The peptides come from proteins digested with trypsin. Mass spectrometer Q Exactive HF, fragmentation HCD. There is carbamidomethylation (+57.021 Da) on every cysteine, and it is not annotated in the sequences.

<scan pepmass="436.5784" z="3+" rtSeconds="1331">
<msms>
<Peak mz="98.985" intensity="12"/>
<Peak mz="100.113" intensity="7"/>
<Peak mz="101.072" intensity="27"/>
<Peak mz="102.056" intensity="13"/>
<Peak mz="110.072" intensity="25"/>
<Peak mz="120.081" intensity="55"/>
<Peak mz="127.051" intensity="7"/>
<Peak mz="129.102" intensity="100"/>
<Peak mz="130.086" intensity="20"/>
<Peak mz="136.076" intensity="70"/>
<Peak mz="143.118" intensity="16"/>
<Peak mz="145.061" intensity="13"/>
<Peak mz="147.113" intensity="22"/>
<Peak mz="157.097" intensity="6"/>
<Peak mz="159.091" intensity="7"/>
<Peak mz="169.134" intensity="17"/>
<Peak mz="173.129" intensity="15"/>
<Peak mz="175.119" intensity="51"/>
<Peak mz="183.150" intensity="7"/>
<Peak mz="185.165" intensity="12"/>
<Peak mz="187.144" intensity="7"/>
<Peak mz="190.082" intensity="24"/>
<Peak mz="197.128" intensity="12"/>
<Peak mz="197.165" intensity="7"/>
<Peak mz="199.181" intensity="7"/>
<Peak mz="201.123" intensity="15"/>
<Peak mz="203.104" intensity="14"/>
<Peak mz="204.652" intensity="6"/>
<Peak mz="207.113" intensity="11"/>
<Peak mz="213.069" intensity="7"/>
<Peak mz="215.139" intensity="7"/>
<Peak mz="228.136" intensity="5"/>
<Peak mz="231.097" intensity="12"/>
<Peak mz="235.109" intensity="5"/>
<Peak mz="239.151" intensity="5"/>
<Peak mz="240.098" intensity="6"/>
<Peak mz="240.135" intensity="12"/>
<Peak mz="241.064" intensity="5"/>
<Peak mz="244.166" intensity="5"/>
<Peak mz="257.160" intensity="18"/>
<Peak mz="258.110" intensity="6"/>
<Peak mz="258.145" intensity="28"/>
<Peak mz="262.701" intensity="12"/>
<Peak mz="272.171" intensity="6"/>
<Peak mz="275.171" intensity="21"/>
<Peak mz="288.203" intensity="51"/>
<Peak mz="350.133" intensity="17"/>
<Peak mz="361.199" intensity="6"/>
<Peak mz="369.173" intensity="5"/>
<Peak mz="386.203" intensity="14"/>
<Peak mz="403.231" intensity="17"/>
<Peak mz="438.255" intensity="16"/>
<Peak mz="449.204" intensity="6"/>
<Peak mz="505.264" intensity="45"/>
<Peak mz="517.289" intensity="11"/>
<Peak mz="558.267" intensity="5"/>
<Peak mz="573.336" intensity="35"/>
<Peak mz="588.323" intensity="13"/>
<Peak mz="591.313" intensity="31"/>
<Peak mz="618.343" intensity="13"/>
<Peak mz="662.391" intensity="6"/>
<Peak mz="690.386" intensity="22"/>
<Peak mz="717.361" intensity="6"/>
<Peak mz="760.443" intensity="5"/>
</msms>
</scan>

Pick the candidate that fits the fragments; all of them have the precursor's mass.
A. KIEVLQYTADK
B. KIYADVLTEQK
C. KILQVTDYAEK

B (KIYADVLTEQK). Matched ions (b and y): 1 for A, 7 for B and 1 for C.

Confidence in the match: 99%
Annotated peaks: imm(Q) (101.072), imm(E) (102.056), y1-H2O (129.102), y1-NH3 (130.086), imm(Y) (136.076), y1 (147.113), y2-H2O (257.160), y2-NH3 (258.145), y2 (275.171), YAD internal (350.133), y3-H2O (386.203), YADV internal (449.204), y4 (505.264), b9 2+ (517.289), b5 (591.313), y5 (618.343), a6 (662.391), b6 (690.386)